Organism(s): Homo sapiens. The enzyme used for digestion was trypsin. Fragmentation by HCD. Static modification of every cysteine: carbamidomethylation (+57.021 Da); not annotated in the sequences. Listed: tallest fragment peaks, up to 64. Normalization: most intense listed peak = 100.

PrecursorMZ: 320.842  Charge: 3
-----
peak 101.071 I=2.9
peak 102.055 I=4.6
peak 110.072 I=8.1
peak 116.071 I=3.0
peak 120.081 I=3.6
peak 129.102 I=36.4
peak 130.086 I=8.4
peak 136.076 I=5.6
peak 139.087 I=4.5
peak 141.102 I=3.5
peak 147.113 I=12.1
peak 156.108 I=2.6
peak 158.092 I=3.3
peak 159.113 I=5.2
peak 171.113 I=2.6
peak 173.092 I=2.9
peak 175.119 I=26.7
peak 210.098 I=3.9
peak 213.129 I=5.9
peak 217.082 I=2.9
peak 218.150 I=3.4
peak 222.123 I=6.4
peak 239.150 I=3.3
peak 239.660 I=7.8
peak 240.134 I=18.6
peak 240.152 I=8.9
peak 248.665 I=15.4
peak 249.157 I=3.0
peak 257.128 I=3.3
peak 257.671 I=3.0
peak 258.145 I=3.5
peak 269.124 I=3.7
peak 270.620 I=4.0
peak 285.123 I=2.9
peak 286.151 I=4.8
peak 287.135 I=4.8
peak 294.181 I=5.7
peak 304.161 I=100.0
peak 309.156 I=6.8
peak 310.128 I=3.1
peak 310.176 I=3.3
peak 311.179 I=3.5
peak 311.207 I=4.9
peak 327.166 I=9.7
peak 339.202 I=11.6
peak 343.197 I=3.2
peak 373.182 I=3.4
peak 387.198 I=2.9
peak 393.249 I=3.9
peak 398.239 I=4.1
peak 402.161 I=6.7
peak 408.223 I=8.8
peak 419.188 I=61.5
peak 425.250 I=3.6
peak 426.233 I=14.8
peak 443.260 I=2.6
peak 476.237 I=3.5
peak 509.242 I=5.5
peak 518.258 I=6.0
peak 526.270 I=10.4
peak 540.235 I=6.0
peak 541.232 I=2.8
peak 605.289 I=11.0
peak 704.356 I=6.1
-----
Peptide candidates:
1. QKVSVN[+0.9840]ER (99%)
Modifications: deamidation on N6; Chemical formula: C39H69N13O15; Calculated mass: 959.5036 Da; Intensity explained: 55%; Cleavages seen: 6 of 7; Protein: Haptoglobin (HP, P00738); Residues: 254-261; Measured neutral mass: 959.504 Da
Identified fragments:
  175.119 y1
  304.161 y2
  419.188 y3
  210.098 y3^2
  518.258 y4
  605.289 y5
  704.356 y6
  443.260 b4
  158.092 y1-NH3
  286.151 y2-H2O
  287.135 y2-NH3
  402.161 y3-NH3
  239.150 b2-H2O
  240.134 b2-NH3
  120.081 b2-H2O^2
  339.202 b3-NH3
  425.250 b4-H2O
  426.233 b4-NH3
  213.129 b4-H2O^2
  101.071 a1
  102.055 immonium E